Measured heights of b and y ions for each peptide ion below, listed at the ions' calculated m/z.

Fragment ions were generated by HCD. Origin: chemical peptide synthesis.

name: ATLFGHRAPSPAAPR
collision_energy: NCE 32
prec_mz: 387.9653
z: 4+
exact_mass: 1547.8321
data:
- [136.589, 43, "y2²⁺"]
- [173.092, 231, "b2"]
- [175.119, 373, "y1"]
- [256.153, 285, "y5²⁺"]
- [272.172, 463, "y2"]
- [343.209, 455, "y3"]
- [353.865, 57, "y10³⁺"]
- [372.872, 33, "y11³⁺"]
- [379.205, 48, "b11³⁺"]
- [392.217, 40, "b7²⁺"]
- [414.246, 559, "y4"]
- [421.895, 99, "y12³⁺"]
- [427.735, 46, "b8²⁺"]
- [433.245, 27, "b4"]
- [459.590, 23, "y13³⁺"]
- [461.764, 90, "y9²⁺"]
- [476.262, 37, "b9²⁺"]
- [493.272, 46, "y14³⁺"]
- [511.299, 478, "y5"]
- [519.778, 206, "b10²⁺"]
- [530.294, 165, "y10²⁺"]
- [558.805, 830, "y11²⁺"]
- [568.304, 32, "b11²⁺"]
- [598.331, 77, "y6"]
- [603.823, 27, "b12²⁺"]
- [627.325, 43, "b6"]
- [632.339, 999, "y12²⁺"]
- [688.881, 30, "y13²⁺"]
- [695.383, 117, "y7"]
- [766.421, 83, "y8"]
- [783.426, 15, "b7"]

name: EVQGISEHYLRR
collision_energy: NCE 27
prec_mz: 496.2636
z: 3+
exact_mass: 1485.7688
data:
- [175.119, 58, "y1"]
- [229.118, 44, "b2"]
- [304.187, 6, "y4²⁺"]
- [357.177, 10, "b3"]
- [372.717, 50, "y5²⁺"]
- [437.238, 22, "y6²⁺"]
- [480.754, 408, "y7²⁺"]
- [537.296, 99, "y8²⁺"]
- [565.807, 999, "y9²⁺"]
- [629.836, 702, "y10²⁺"]
- [679.370, 30, "y11²⁺"]

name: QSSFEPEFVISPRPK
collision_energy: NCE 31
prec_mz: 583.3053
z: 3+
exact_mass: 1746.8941
data:
- [147.113, 13, "y1"]
- [216.098, 60, "b2"]
- [244.166, 31, "y2"]
- [249.163, 35, "y4²⁺"]
- [292.679, 62, "y5²⁺"]
- [303.130, 16, "b3"]
- [349.221, 65, "y6²⁺"]
- [398.756, 30, "y7²⁺"]
- [400.267, 18, "y3"]
- [450.198, 14, "b4"]
- [472.290, 61, "y8²⁺"]
- [497.319, 397, "y4"]
- [536.811, 21, "y9²⁺"]
- [579.241, 107, "b5"]
- [584.352, 828, "y5"]
- [585.338, 711, "y10²⁺"]
- [649.859, 74, "y11²⁺"]
- [676.294, 8, "b6"]
- [697.436, 999, "y6"]
- [723.393, 27, "y12²⁺"]
- [766.909, 35, "y13²⁺"]
- [796.504, 289, "y7"]
- [801.402, 7, "b14²⁺"]
- [805.336, 133, "b7"]
- [810.425, 18, "y14²⁺"]
- [943.572, 224, "y8"]
- [952.405, 80, "b8"]
- [1051.473, 23, "b9"]
- [1072.615, 45, "y9"]
- [1169.668, 80, "y10"]

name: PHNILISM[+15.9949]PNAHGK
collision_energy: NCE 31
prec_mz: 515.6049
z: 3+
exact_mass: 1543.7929
data:
- [147.113, 168, "y1"]
- [204.134, 80, "y2"]
- [235.119, 275, "b2"]
- [288.169, 23, "b5²⁺"]
- [312.167, 114, "y6²⁺"]
- [341.193, 98, "y3"]
- [349.162, 108, "b3"]
- [388.227, 30, "b7²⁺"]
- [412.230, 57, "y4"]
- [429.200, 60, "y8²⁺"]
- [462.246, 396, "b4"]
- [526.273, 68, "y5"]
- [575.330, 457, "b5"]
- [623.326, 999, "y6"]
- [688.414, 106, "b6"]
- [770.361, 63, "y7"]
- [775.446, 64, "b7"]
- [857.393, 187, "y8"]
- [970.477, 20, "y9"]

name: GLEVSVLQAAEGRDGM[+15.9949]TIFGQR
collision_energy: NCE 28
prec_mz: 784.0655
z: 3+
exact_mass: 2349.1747
data:
- [171.113, 281, "b2"]
- [175.119, 113, "y1"]
- [300.155, 343, "b3"]
- [360.199, 34, "y3"]
- [399.224, 55, "b4"]
- [486.256, 59, "b5"]
- [585.324, 69, "b6"]
- [627.306, 228, "y11²⁺"]
- [691.828, 114, "y12²⁺"]
- [713.370, 40, "b14²⁺"]
- [721.399, 59, "y6"]
- [727.346, 263, "y13²⁺"]
- [762.865, 314, "y14²⁺"]
- [826.894, 433, "y15²⁺"]
- [883.436, 840, "y16²⁺"]
- [932.970, 303, "y17²⁺"]
- [976.486, 999, "y18²⁺"]
- [1024.510, 43, "b20²⁺"]
- [1026.021, 436, "y19²⁺"]
- [1090.542, 236, "y20²⁺"]

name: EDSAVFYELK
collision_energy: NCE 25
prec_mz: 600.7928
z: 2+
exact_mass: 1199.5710
data:
- [147.113, 47, "y1"]
- [245.077, 102, "b2"]
- [260.197, 86, "y2"]
- [332.109, 36, "b3"]
- [350.189, 3, "y5²⁺"]
- [389.239, 69, "y3"]
- [399.723, 26, "y6²⁺"]
- [403.146, 57, "b4"]
- [435.242, 3, "y7²⁺"]
- [478.758, 14, "y8²⁺"]
- [502.214, 41, "b5"]
- [552.303, 251, "y4"]
- [649.283, 9, "b6"]
- [699.371, 999, "y5"]
- [798.440, 433, "y6"]
- [869.477, 112, "y7"]
- [956.509, 224, "y8"]
- [1071.536, 28, "y9"]

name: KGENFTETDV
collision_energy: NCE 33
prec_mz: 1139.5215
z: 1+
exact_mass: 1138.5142
data:
- [186.124, 129, "b2"]
- [233.113, 62, "y2"]
- [315.166, 473, "b3"]
- [334.161, 96, "y3"]
- [429.209, 490, "b4"]
- [463.203, 34, "y4"]
- [564.251, 74, "y5"]
- [576.278, 887, "b5"]
- [677.325, 656, "b6"]
- [711.320, 32, "y6"]
- [806.368, 972, "b7"]
- [825.362, 31, "y7"]
- [907.416, 470, "b8"]
- [1011.427, 44, "y9"]
- [1022.443, 999, "b9"]

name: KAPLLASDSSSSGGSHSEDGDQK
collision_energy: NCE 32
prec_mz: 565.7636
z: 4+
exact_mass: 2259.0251
data:
- [147.113, 268, "y1"]
- [200.139, 118, "b2"]
- [262.184, 52, "b5²⁺"]
- [275.171, 604, "y2"]
- [297.702, 167, "b6²⁺"]
- [341.218, 90, "b7²⁺"]
- [410.276, 481, "b4"]
- [442.248, 67, "b9²⁺"]
- [447.220, 222, "y4"]
- [458.194, 146, "y8²⁺"]
- [501.710, 70, "y9²⁺"]
- [523.360, 956, "b5"]
- [530.221, 158, "y10²⁺"]
- [558.731, 623, "y11²⁺"]
- [562.247, 111, "y5"]
- [594.397, 566, "b6"]
- [602.247, 894, "y12²⁺"]
- [645.763, 999, "y13²⁺"]
- [681.429, 156, "b7"]
- [689.279, 796, "y14²⁺"]
- [691.289, 78, "y6"]
- [732.795, 677, "y15²⁺"]
- [778.321, 285, "y7"]
- [790.309, 292, "y16²⁺"]
- [796.456, 333, "b8"]
- [833.825, 276, "y17²⁺"]
- [869.343, 121, "y18²⁺"]
- [883.488, 112, "b9"]
- [915.380, 98, "y8"]
- [1059.434, 97, "y10"]
- [1116.455, 109, "y11"]

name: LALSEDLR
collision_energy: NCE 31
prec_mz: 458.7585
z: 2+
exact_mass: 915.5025
data:
- [175.119, 167, "y1"]
- [185.128, 769, "b2"]
- [288.203, 469, "y2"]
- [298.213, 53, "b3"]
- [366.698, 57, "y6²⁺"]
- [403.230, 73, "y3"]
- [532.273, 166, "y4"]
- [619.305, 950, "y5"]
- [732.389, 999, "y6"]
- [803.426, 554, "y7"]

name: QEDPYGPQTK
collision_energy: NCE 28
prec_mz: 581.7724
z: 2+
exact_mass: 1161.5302
data:
- [147.113, 92, "y1"]
- [248.160, 150, "y2"]
- [258.108, 198, "b2"]
- [347.182, 16, "y6²⁺"]
- [373.135, 137, "b3"]
- [376.219, 20, "y3"]
- [395.708, 944, "y7²⁺"]
- [453.222, 136, "y8²⁺"]
- [470.188, 5, "b4"]
- [473.272, 316, "y4"]
- [530.293, 993, "y5"]
- [633.251, 8, "b5"]
- [690.273, 19, "b6"]
- [693.357, 312, "y6"]
- [790.409, 999, "y7"]
- [905.436, 510, "y8"]
- [915.384, 8, "b8"]
- [1016.432, 27, "b9"]
- [1034.479, 73, "y9"]

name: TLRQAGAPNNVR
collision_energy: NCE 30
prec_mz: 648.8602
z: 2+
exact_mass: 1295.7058
data:
- [175.119, 604, "y1"]
- [215.139, 94, "b2"]
- [371.240, 485, "b3"]
- [512.270, 301, "b10²⁺"]
- [541.794, 88, "y10²⁺"]
- [561.804, 93, "b11²⁺"]
- [598.336, 67, "y11²⁺"]
- [599.326, 450, "y5"]
- [627.357, 999, "b6"]
- [670.363, 95, "y6"]
- [698.394, 587, "b7"]
- [727.385, 454, "y7"]
- [798.422, 410, "y8"]
- [926.480, 795, "y9"]
- [1023.533, 235, "b10"]
- [1122.601, 282, "b11"]